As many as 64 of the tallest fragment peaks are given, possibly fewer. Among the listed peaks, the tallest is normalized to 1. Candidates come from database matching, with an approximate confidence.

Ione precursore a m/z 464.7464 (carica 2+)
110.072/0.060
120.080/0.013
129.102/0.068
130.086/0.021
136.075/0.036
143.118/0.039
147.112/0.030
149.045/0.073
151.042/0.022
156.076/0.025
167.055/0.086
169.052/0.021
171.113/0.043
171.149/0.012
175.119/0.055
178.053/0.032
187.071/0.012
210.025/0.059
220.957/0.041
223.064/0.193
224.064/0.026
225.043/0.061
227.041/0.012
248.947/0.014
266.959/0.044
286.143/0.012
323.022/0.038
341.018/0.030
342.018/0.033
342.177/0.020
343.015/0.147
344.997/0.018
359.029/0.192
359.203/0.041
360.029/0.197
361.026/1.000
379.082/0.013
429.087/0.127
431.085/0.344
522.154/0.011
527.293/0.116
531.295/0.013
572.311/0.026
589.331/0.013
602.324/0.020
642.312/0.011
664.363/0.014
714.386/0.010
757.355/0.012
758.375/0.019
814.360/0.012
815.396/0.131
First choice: IGGEVNPSR (probable, 90%)
Mods: none
Molecular formula: C38H65N13O14
Explained intensity: 10%
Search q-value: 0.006
Precursor neutral mass: 927.478 Da
Matched peaks:
y1 175.119
y3 359.203
y5 572.311
y7 758.375
y8 815.396
b2 171.113
y3-NH3 342.177
a2 143.118

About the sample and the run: Proteins were cut into peptides with trypsin. Instrument | Orbitrap Fusion. Multiply charged fragments may be listed at their singly charged m/z, since the data were charge-deconvoluted.